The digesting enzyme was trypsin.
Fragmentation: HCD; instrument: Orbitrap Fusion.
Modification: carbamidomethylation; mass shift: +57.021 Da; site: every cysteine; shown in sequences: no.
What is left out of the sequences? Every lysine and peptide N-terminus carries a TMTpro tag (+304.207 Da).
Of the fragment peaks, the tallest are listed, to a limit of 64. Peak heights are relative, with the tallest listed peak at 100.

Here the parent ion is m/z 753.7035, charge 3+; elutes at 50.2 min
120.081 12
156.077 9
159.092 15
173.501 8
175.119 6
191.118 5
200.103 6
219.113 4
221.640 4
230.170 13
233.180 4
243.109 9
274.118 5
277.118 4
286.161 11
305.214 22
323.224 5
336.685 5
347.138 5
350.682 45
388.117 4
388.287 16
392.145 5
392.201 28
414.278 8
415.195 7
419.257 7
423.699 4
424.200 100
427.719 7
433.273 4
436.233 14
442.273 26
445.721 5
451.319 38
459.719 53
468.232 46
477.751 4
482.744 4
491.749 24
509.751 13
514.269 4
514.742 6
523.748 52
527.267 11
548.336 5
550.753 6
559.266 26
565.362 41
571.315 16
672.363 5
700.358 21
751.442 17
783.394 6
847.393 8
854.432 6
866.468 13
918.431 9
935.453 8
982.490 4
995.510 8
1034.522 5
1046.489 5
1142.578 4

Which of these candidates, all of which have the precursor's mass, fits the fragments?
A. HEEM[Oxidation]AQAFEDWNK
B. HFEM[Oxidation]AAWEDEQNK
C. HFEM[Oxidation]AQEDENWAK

A. Counting the matched b and y ions gives 19 for A, 4 for B and 3 for C.

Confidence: very high, 99%
Labelled peaks: 424.200 b4^2+, 459.719 b5^2+, 523.748 b6^2+, 350.682 b3^2+, 565.362 y2, 451.319 y1, 559.266 b7^2+, 442.273 b1, 305.214 intact tag, 700.358 b3, 751.442 y3, 571.315 b2, 159.092 Imm-W, 866.468 y4, 120.081 Imm-F, 286.161 b2^2+, 918.431 b5, 995.510 y5, 414.278 a1, 847.393 b4, 415.195 b4-H2O^2+, 550.753 b7-NH3^2+, 200.103 int(AQ), 783.394 b4-CH4SO, 854.432 b5-CH4SO, 514.742 b6-H2O^2+, 191.118 int(AF-CO), 1046.489 b6, 672.363 a3, 392.145 int(FED), 548.336 y2-NH3, 347.138 int(M[Oxidation]AQ), 982.490 b6-CH4SO, 1142.578 y6, 277.118 int(FE), 221.640 b1^2+, 219.113 int(AF)